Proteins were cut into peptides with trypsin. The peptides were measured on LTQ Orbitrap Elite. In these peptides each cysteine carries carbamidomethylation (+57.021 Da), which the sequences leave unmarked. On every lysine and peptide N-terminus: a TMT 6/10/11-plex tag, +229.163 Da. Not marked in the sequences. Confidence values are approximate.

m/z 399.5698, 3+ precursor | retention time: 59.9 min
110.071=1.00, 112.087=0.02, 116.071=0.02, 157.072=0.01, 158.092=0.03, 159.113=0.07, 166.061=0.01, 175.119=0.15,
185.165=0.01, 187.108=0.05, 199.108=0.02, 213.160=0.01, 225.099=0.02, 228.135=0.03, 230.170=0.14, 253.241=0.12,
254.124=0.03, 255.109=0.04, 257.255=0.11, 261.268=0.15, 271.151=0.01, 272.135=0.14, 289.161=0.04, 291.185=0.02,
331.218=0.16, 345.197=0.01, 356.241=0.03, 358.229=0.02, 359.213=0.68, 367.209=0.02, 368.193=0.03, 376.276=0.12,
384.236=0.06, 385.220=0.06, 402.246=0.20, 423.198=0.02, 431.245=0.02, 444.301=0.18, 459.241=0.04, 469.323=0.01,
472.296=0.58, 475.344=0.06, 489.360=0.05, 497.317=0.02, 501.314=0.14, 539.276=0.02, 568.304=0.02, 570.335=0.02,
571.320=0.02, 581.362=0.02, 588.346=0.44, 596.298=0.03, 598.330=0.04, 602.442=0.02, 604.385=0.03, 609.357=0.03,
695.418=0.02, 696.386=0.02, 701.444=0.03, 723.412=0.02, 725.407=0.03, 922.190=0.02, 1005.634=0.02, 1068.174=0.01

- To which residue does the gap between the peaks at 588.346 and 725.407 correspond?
  The spacing of 137.061 matches histidine (H), whose residue mass is 137.059.

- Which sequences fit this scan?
  ELHSVLNR, probability 99%

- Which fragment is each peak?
  110.071 (Imm-H); 359.213 (b1); 472.296 (b2); 588.346 (y5); 402.246 (y3); 444.301 (a2); 331.218 (a1); 175.119 (y1); 230.170 (intact tag); 501.314 (y4); 272.135 (y2-NH3); 159.113 (SV-CO internal); 385.220 (y3-NH3); 384.236 (y3-H2O); 187.108 (SV internal); 289.161 (y2); 228.135 (LN internal); 158.092 (y1-NH3); 725.407 (y6); 609.357 (b3); 112.087 (Imm-R-NH3); 570.335 (y5-H2O); 696.386 (b4); 581.362 (a3); 571.320 (y5-NH3); 225.099 (HS internal); 185.165 (VL-CO internal); 213.160 (VL internal); 271.151 (y2-H2O)

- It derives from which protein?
  Shootin-1 (MGAL_10B042757, A0A8B6BUA5), residues 437 to 444 (shared; other genes: 1).

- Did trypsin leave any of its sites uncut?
  None.

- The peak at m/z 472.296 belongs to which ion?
  m/z 472.296 corresponds to b2, i.e. the first 2 residues (EL), charge 1+.